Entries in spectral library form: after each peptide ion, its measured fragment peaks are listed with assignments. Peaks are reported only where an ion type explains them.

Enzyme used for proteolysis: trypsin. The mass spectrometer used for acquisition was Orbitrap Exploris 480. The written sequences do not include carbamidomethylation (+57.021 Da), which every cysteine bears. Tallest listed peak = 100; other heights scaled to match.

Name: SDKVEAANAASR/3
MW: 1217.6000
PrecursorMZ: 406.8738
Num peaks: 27
112.087 7 imm R-NH3
115.087 8 AA-CO internal
143.081 7 AA internal
175.071 6 a2
175.119 47 y1
245.125 21 y2-NH3
262.151 57 y2
313.150 6 b3-H2O
315.176 27 y3-H2O
316.162 8 y3-NH3
331.161 10 b3
333.188 88 y3
404.225 78 y4
412.220 17 b4-H2O
428.252 10 KVEA internal
430.230 20 b4
501.239 60 y5-NH3
518.268 100 y5
559.272 34 b5
572.280 34 y6-NH3
589.305 13 y6
612.296 10 b6-H2O
630.309 69 b6
643.313 15 y7-NH3
701.345 28 b7
772.359 8 y8-NH3
815.387 8 b8
Est. probability: 99%

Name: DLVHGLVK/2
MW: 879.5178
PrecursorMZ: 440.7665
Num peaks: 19
110.071 24 imm H
129.102 49 y1-H2O
130.086 26 y1-NH3
147.113 39 y1
201.123 88 a2
229.118 35 b2
246.182 9 y2
308.172 16 HGL internal
407.240 37 LVHG internal
416.287 30 y4
465.245 6 b4
522.267 29 b5
553.345 100 y5
607.356 18 a6
635.350 35 b6
652.414 82 y6
734.418 8 b7
765.496 7 y7
880.525 21 prec
Est. probability: 99%

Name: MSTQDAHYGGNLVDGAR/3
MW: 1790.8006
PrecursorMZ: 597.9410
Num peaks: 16
110.071 32 imm H
136.076 84 imm Y
175.119 25 y1
191.085 18 a2
303.178 58 y3
418.204 25 y4
421.209 10 y9-NH3²⁺
517.273 16 y5
801.424 12 y8
858.441 83 y9
1021.505 100 y10
1158.565 61 y11
1344.634 12 y13
1454.674 11 y14-H2O
1573.739 16 y15
1660.767 23 y16
Est. probability: 99%